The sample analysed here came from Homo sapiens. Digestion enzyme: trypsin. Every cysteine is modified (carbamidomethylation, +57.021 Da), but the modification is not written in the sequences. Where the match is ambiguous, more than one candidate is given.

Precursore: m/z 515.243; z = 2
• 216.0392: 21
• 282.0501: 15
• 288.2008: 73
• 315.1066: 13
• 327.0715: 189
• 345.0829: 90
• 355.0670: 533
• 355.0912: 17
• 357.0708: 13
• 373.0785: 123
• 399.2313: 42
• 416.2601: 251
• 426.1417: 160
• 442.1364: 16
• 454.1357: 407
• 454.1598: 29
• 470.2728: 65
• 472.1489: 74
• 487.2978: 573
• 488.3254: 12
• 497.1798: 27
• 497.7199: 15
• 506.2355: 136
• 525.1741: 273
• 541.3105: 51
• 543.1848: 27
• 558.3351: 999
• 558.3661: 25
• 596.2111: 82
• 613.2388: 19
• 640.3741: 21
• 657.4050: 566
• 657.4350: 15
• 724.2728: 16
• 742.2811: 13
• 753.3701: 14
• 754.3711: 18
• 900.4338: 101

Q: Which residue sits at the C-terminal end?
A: Arginine, i.e. R.

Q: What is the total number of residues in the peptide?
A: The peptide is 8 residues long.

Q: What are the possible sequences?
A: EY[Phospho]VAAQLR
Match confidence: 0.99

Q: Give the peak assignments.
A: {"y5": 558.3351, "y4": 487.2978, "y6": 657.4050, "b2-H2O": 355.0670, "b3-H2O": 454.1357, "b4-H2O": 525.1741, "y3": 416.2601, "prec-H2O^2+": 506.2355, "b2": 373.0785, "y7": 900.4338, "a2": 345.0829, "b5-H2O": 596.2111, "b3": 472.1489, "y2": 288.2008, "y4-NH3": 470.2728, "y5-NH3": 541.3105, "y3-NH3": 399.2313, "b4": 543.1848, "y6-NH3": 640.3741, "b6-H2O": 724.2728, "b6": 742.2811}